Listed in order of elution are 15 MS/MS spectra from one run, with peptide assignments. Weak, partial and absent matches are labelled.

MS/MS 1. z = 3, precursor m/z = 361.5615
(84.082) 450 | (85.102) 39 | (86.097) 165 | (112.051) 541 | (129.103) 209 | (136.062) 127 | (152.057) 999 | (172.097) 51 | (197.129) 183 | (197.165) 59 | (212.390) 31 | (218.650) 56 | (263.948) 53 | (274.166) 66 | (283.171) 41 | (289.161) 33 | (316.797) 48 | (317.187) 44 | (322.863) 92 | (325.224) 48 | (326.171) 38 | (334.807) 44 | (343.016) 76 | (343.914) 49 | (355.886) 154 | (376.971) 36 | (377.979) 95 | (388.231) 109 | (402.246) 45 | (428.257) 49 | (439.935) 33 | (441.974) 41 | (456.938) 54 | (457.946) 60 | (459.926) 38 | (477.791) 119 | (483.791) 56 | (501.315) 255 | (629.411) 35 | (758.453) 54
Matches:
1. KPVEKVQRV (99%)
Modifications: none | Molecular formula: C48H87N15O13 | Precursor mass error: +1.7 ppm | Species: Homo sapiens | Residues whose order the peaks leave open: P2-V3, Q7-V9
Marked peaks: 402.246 = y3; 501.315 = y4; 629.411 = y5; 758.453 = y6; 477.791 = y8^2; 325.224 = b3; 283.171 = b5-NH3^2; 355.886 = parent-NH3^3; 84.082 = immonium K-NH3

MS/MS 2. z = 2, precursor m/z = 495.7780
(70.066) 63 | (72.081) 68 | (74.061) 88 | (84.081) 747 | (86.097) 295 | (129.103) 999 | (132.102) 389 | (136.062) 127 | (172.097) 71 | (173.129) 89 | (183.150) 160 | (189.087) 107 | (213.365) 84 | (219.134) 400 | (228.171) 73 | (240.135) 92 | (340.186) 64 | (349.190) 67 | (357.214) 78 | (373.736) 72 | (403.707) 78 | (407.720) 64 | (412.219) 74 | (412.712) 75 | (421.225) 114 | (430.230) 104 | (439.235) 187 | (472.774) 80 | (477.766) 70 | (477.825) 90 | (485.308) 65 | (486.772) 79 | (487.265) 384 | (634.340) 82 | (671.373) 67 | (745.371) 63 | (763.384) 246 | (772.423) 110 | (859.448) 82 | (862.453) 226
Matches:
1. KVEKGETSL (98%)
Modifications: none | Molecular formula: C42H75N11O16 | Precursor mass error: +2.1 ppm | Species: Homo sapiens | Residues whose order the peaks leave open: G5-E6
Marked peaks: 132.102 = y1; 219.134 = y2; 634.340 = y6; 763.384 = y7; 862.453 = y8; 228.171 = b2; 357.214 = b3; 485.308 = b4; 671.373 = b6; 772.423 = b7; 859.448 = b8; 430.230 = b8^2; 745.371 = y7-H2O; 340.186 = b3-NH3; 421.225 = b8-H2O^2; 486.772 = parent-H2O^2; 487.265 = parent-NH3^2; 189.087 = internal TS; 72.081 = immonium V; 74.061 = immonium T; 84.081 = immonium K-NH3; 86.097 = immonium L/I

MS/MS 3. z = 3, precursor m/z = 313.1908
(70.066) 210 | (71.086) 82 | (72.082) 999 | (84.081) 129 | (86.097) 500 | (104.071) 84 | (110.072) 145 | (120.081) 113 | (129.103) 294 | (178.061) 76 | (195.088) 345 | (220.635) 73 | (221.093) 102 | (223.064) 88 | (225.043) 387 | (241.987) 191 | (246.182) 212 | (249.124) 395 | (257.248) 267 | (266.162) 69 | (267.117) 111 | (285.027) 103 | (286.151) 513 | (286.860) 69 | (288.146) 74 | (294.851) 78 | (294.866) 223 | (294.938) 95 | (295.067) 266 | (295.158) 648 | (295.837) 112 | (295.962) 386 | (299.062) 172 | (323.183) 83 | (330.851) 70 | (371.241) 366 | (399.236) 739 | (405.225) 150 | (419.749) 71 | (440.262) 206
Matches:
1. RELVGHKV (95%)
Modifications: none | Molecular formula: C41H72N14O11 | Precursor mass error: +0.1 ppm | Species: Homo sapiens | Residues whose order the peaks leave open: R1-E2, G5-H6, K7-V8
Marked peaks: 246.182 = y2; 440.262 = y4; 220.635 = y4^2; 286.151 = b2; 399.236 = b3; 371.241 = a3; 195.088 = internal GH; 266.162 = internal HK; 323.183 = internal GHK; 72.082 = immonium V; 84.081 = immonium K-NH3; 86.097 = immonium L/I; 110.072 = immonium H

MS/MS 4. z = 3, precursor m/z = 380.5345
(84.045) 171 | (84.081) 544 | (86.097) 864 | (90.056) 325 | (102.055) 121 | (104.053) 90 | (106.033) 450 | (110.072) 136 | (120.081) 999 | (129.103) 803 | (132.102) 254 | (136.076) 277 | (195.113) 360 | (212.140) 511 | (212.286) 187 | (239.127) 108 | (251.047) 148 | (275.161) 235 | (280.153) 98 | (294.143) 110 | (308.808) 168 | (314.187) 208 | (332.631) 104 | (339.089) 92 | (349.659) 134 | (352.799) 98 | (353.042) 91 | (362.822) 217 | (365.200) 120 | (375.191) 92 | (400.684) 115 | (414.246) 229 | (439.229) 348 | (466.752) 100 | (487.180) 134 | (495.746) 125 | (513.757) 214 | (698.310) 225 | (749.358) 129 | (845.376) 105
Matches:
1. REKYGDKML (99%)
Modifications: none | Molecular formula: C49H82N14O15S | Precursor mass error: +1.0 ppm | Species: Homo sapiens | Residues whose order the peaks leave open: R1-K3, Y4-D6
Marked peaks: 132.102 = y1; 414.246 = b3; 749.358 = b6; 439.229 = b7^2; 280.153 = b4-H2O^2; 495.746 = b8-H2O^2; 84.045 = immonium E-H2O; 84.081 = immonium K-NH3; 86.097 = immonium L/I; 102.055 = immonium E; 104.053 = immonium M; 136.076 = immonium Y

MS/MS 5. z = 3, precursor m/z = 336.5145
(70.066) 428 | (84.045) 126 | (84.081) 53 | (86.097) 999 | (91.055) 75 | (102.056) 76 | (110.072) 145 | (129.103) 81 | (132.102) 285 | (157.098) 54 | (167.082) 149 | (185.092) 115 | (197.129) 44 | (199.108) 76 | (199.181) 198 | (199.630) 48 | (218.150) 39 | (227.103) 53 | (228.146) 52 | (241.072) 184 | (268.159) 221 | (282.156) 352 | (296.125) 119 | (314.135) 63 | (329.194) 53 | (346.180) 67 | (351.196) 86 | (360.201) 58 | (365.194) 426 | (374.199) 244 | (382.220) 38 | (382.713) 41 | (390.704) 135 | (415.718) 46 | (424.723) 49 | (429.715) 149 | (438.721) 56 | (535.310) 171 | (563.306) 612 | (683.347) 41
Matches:
1. RATPHPSEL (99%)
Modifications: none | Molecular formula: C43H70N14O14 | Precursor mass error: +2.1 ppm | Species: Homo sapiens | Residues whose order the peaks leave open: R1-A2, P4-H5, P6-S7
Marked peaks: 132.102 = y1; 228.146 = b2; 329.194 = b3; 563.306 = b5; 282.156 = b5^2; 374.199 = b7^2; 438.721 = b8^2; 365.194 = b7-H2O^2; 429.715 = b8-H2O^2; 535.310 = a5; 157.098 = internal PS-CO; 167.082 = internal PS-H2O; 185.092 = internal PS; 199.108 = internal TP; 296.125 = internal PSE-H2O; 314.135 = internal PSE; 70.066 = immonium P; 84.045 = immonium E-H2O; 86.097 = immonium L/I; 102.056 = immonium E; 110.072 = immonium H

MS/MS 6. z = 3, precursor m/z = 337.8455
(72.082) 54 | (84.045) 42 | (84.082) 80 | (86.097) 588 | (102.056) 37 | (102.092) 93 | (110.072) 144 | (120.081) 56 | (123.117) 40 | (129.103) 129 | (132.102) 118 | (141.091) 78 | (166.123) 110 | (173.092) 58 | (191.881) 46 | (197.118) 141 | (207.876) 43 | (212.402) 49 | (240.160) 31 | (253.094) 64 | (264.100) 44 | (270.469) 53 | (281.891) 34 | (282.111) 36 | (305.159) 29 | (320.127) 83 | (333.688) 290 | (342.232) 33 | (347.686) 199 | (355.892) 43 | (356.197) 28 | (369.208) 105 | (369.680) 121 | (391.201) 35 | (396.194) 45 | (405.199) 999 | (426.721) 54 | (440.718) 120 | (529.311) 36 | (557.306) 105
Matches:
1. AERSLHDAL (50%)
2. AERSIHDAL (50%)
Mass alone cannot separate the I and L versions.
Marked peaks, assuming the first: 132.102 = y1; 557.306 = b5; 347.686 = b6^2; 405.199 = b7^2; 440.718 = b8^2; 396.194 = b7-H2O^2; 173.092 = a2; 529.311 = a5; 253.094 = internal HD; 84.045 = immonium E-H2O; 86.097 = immonium L/I; 102.056 = immonium E; 110.072 = immonium H

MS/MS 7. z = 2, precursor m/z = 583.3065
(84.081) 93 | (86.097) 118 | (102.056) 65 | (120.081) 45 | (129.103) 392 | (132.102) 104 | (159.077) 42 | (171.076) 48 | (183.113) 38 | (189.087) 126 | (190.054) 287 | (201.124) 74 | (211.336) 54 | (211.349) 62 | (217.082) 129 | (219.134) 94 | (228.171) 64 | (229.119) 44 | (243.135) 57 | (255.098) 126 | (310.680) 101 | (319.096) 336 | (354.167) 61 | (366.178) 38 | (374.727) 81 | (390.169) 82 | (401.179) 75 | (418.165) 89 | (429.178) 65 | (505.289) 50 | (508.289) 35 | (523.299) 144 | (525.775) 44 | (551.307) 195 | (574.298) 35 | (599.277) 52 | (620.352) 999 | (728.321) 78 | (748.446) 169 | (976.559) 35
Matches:
1. [Acetyl]-M[Oxidation]EVKPPPGRP (99%)
Modifications: acetylation on the N-terminus and oxidation on M1 | Molecular formula: C51H84N14O15S | Precursor mass error: +2.0 ppm | Species: Homo sapiens | Residues whose order the peaks leave open: P6-R9
Marked peaks: 523.299 = y5; 620.352 = y6; 310.680 = y6^2; 748.446 = y7; 374.727 = y7^2; 976.559 = y9; 190.054 = b1; 319.096 = b2; 418.165 = b3; 525.775 = b9^2; 255.098 = b2-CH4SO; 354.167 = b3-CH4SO; 390.169 = a3; 551.307 = parent-CH4SO^2; 574.298 = parent-H2O^2; 201.124 = internal EV-CO; 228.171 = internal VK; 229.119 = internal EV; 505.289 = internal PPPGR; 84.081 = immonium K-NH3; 102.056 = immonium E

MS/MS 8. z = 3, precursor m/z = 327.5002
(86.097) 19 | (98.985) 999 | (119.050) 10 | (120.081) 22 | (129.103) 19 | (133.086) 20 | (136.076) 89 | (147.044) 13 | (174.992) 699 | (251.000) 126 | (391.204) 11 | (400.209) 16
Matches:
1. YEFKGHSL (60%)
2. something unlisted (40%)
Marked peaks: 400.209 = y7-H2O^2; 86.097 = immonium L/I; 120.081 = immonium F; 136.076 = immonium Y

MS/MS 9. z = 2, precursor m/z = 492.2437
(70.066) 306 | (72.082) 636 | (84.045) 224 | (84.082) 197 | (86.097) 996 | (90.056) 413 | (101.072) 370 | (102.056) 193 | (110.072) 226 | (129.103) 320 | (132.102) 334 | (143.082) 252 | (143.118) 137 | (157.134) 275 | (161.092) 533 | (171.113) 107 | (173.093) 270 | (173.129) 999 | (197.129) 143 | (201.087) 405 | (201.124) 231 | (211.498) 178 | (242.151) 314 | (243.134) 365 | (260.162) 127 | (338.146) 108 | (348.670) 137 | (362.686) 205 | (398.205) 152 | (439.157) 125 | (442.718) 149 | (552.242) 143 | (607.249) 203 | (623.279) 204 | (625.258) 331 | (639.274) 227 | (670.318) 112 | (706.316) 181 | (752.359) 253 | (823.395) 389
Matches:
1. SLDEHGIAAA (95%)
2. AEHADTVQL (5%)
Different peptides fit this precursor.
Modifications: none | Molecular formula: C41H66N12O16 | Precursor mass error: +0.9 ppm | Species: Homo sapiens | Residues whose order the peaks leave open: S1-L2, D3-G6
Marked peaks, assuming the first: 90.056 = y1; 161.092 = y2; 201.124 = b2; 639.274 = b6; 752.359 = b7; 823.395 = b8; 143.082 = y2-H2O; 173.129 = a2; 242.151 = internal GIA; 439.157 = internal DEHG; 84.045 = immonium E-H2O; 86.097 = immonium L/I; 102.056 = immonium E; 110.072 = immonium H

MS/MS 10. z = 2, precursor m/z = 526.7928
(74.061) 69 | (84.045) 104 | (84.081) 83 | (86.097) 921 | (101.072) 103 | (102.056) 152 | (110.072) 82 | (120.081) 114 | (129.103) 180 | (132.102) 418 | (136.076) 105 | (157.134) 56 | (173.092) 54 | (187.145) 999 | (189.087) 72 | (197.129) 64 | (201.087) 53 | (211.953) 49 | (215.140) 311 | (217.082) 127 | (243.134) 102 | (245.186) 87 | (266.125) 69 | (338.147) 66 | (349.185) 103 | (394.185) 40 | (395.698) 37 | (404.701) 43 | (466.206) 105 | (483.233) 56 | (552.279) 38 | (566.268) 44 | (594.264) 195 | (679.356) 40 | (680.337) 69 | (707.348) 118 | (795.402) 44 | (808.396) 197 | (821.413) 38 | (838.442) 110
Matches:
1. TLAEHQQLI (99%)
Modifications: none | Molecular formula: C46H77N13O15 | Precursor mass error: +4.6 ppm | Species: Homo sapiens | Residues whose order the peaks leave open: T1-L2, A3-H5
Marked peaks: 132.102 = y1; 245.186 = y2; 838.442 = y7; 215.140 = b2; 552.279 = b5; 680.337 = b6; 808.396 = b7; 404.701 = b7^2; 821.413 = y7-NH3; 197.129 = b2-H2O; 395.698 = b7-H2O^2; 74.061 = a1; 187.145 = a2; 173.092 = internal AE-CO; 201.087 = internal AE; 266.125 = internal HQ; 338.147 = internal AEH; 394.185 = internal HQQ; 466.206 = internal AEHQ; 84.045 = immonium E-H2O; 86.097 = immonium L/I; 101.072 = immonium Q; 102.056 = immonium E; 110.072 = immonium H

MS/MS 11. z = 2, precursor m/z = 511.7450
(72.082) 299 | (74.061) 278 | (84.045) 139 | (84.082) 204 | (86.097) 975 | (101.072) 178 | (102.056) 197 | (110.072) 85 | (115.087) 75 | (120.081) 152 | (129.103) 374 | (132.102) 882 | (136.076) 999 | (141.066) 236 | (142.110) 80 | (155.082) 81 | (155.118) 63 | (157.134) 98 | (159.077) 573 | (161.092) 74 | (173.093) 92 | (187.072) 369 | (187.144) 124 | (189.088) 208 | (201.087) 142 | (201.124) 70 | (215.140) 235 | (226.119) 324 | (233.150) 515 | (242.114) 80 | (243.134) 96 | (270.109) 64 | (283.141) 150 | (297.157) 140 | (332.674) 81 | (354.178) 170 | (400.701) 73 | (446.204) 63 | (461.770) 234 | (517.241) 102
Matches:
1. GEYGPQASTL (90%)
Modifications: none | Molecular formula: C44H67N11O17 | Precursor mass error: +3.7 ppm | Species: Homo sapiens | Residues whose order the peaks leave open: G1-E2, Y3-S8
Marked peaks: 132.102 = y1; 233.150 = y2; 187.072 = b2; 215.140 = y2-H2O; 159.077 = a2; 155.082 = internal GP; 161.092 = internal ST-CO; 189.088 = internal ST; 226.119 = internal PQ; 283.141 = internal GPQ; 297.157 = internal PQA; 354.178 = internal GPQA; 446.204 = internal YGPQ; 74.061 = immonium T; 84.045 = immonium E-H2O; 86.097 = immonium L/I; 101.072 = immonium Q; 102.056 = immonium E; 136.076 = immonium Y

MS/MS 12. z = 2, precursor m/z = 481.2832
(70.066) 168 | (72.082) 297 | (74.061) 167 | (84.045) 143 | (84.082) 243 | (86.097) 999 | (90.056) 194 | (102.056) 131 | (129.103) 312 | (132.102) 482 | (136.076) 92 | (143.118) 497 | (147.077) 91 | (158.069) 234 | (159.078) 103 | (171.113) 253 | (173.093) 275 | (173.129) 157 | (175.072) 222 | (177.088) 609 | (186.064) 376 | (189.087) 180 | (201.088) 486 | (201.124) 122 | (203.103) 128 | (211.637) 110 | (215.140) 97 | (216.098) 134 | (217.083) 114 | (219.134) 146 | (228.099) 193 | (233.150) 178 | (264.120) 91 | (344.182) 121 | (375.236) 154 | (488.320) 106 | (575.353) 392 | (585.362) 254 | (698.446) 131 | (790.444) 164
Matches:
1. KLLTEISSA (99%)
Modifications: none | Molecular formula: C42H76N10O15 | Precursor mass error: +2.8 ppm | Species: Homo sapiens | Residues whose order the peaks leave open: K1-E5
Marked peaks: 90.056 = y1; 177.088 = y2; 264.120 = y3; 585.362 = b5; 698.446 = b6; 159.078 = y2-H2O; 344.182 = internal LTE; 74.061 = immonium T; 84.045 = immonium E-H2O; 84.082 = immonium K-NH3; 86.097 = immonium L/I; 102.056 = immonium E

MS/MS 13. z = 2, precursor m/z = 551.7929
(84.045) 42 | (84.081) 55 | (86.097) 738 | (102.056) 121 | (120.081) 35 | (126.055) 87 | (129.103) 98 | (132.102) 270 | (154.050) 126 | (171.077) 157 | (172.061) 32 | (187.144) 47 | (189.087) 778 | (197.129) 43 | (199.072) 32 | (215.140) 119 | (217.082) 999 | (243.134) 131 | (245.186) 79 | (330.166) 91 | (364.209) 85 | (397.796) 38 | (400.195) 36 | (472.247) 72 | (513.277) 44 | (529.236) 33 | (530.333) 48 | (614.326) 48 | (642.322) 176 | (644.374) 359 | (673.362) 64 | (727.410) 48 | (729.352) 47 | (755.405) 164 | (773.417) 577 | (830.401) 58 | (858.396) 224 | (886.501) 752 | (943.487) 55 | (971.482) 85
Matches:
1. SELENRELL (99%)
Modifications: none | Molecular formula: C46H79N13O18 | Precursor mass error: +4.2 ppm | Species: Homo sapiens | Residues whose order the peaks leave open: S1-E2
Marked peaks: 132.102 = y1; 245.186 = y2; 530.333 = y4; 644.374 = y5; 773.417 = y6; 886.501 = y7; 217.082 = b2; 330.166 = b3; 729.352 = b6; 858.396 = b7; 971.482 = b8; 755.405 = y6-H2O; 199.072 = b2-H2O; 189.087 = a2; 830.401 = a7; 943.487 = a8; 215.140 = internal EL-CO; 243.134 = internal EL; 400.195 = internal ENR; 513.277 = internal LENR; 529.236 = internal ENRE; 84.045 = immonium E-H2O; 86.097 = immonium L/I; 102.056 = immonium E

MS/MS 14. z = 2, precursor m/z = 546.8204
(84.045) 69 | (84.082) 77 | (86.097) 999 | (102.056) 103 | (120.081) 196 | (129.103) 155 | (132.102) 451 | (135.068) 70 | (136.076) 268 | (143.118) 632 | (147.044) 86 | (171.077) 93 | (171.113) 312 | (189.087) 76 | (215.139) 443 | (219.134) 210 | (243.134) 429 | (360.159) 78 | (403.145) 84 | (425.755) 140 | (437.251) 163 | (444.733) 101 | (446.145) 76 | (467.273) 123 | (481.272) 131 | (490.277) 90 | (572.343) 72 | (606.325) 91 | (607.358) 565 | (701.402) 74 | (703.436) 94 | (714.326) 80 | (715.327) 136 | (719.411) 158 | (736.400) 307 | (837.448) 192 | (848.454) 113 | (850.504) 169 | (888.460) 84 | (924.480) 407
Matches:
1. LEFSKDKIL (99%)
Modifications: none | Molecular formula: C51H85N11O15 | Precursor mass error: +3.3 ppm | Species: Homo sapiens | Residues whose order the peaks leave open: S4-K7
Marked peaks: 132.102 = y1; 703.436 = y6; 850.504 = y7; 425.755 = y7^2; 490.277 = y8^2; 243.134 = b2; 848.454 = b7; 481.272 = b8^2; 215.139 = a2; 84.045 = immonium E-H2O; 84.082 = immonium K-NH3; 86.097 = immonium L/I; 102.056 = immonium E; 120.081 = immonium F

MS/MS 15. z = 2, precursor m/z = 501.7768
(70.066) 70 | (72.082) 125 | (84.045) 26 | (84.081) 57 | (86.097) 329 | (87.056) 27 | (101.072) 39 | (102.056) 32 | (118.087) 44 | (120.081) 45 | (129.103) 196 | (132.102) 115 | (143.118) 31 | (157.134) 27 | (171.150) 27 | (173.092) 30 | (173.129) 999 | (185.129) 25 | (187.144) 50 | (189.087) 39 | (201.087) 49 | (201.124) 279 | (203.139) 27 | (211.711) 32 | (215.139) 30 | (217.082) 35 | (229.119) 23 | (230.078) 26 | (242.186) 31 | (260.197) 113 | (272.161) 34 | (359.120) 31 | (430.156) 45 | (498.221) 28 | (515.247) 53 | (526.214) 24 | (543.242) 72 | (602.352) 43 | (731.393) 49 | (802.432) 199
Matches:
1. SLAEDNLKL (98%)
Modifications: none | Molecular formula: C43H75N11O16 | Precursor mass error: -0.3 ppm | Species: Homo sapiens | Residues whose order the peaks leave open: S1-L2, D5-L7
Marked peaks: 132.102 = y1; 260.197 = y2; 602.352 = y5; 731.393 = y6; 802.432 = y7; 201.124 = b2; 272.161 = b3; 242.186 = y2-H2O; 498.221 = b5-H2O; 173.129 = a2; 157.134 = internal LA-CO; 173.092 = internal AE-CO; 185.129 = internal LA; 201.087 = internal AE; 230.078 = internal DN; 359.120 = internal EDN; 430.156 = internal AEDN; 84.045 = immonium E-H2O; 84.081 = immonium K-NH3; 86.097 = immonium L/I; 87.056 = immonium N; 102.056 = immonium E

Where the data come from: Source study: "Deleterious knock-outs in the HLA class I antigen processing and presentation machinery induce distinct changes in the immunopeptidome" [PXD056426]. The sample was obtained from Homo sapiens. The sample: strain: HAP1; material: cultured cells; extract: HLA class I immunopeptides (W6/32 immunoprecipitation). The analysis was done without digesting the sample with a protease. Acquisition details: instrument Q Exactive HF, fragmentation HCD.